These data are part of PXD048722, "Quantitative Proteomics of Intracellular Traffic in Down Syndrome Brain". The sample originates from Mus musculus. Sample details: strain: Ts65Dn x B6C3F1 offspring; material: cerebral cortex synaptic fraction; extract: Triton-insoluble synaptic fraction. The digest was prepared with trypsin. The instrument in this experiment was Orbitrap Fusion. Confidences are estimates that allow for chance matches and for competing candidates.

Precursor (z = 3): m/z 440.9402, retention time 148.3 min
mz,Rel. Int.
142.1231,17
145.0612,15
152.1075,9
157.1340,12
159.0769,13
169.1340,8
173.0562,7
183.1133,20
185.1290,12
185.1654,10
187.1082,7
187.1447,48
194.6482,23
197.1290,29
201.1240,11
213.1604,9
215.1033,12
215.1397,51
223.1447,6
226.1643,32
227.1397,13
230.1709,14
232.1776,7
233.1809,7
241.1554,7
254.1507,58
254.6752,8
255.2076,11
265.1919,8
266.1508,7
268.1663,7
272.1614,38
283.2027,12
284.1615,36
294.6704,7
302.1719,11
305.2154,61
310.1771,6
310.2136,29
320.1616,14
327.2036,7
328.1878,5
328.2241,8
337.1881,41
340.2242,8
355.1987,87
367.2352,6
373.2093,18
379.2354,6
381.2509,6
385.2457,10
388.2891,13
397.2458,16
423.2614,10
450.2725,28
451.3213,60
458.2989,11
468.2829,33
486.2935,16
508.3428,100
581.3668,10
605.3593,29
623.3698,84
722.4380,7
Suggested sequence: LTLSALVDGK(+304.21) (0.99)
PTMs: a TMTpro tag on K10
Molecular formula: C53[13C]7H106N12[15N]2O18
Calculated monoisotopic mass: 1319.7985 Da
Bonds covered: 7 of 9
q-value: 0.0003
From protein: Non-selective voltage-gated ion channel VDAC2 (Vdac2, Q60930)
Protein positions: 269-278
Protein's organism: Mus musculus
Measured neutral mass: 1319.799 Da
Order not fixed by the main ion series: L1-T2, S4-A5
Interpreted peaks: 451.32 is y(1), 226.16 is y(1)^2, 508.34 is y(2), 254.68 is y(2)^2, 623.37 is y(3), 722.44 is y(4), 215.14 is b(2), 328.22 is b(3), 486.29 is b(5), 605.36 is y(3)-18, 197.13 is b(2)-18, 310.21 is b(3)-18, 397.25 is b(4)-18, 468.28 is b(5)-18, 581.37 is b(6)-18, 187.14 is a(2), 458.30 is a(5), 145.06 is int(DG-28), 157.13 is int(AL-28), 159.08 is int(SA), 173.06 is int(DG), 183.11 is int(LS-18), 185.13 is int(AL), 185.17 is int(LV-28), 187.11 is int(VD-28), 201.12 is int(LS), 213.16 is int(LV), 215.10 is int(VD), 254.15 is int(LSA-18), 272.16 is int(LSA), 284.16 is int(TLS-18), 302.17 is int(TLS), 328.19 is int(LVD), 373.21 is int(TLSA), 385.25 is int(LSAL), 305.22 is intact tag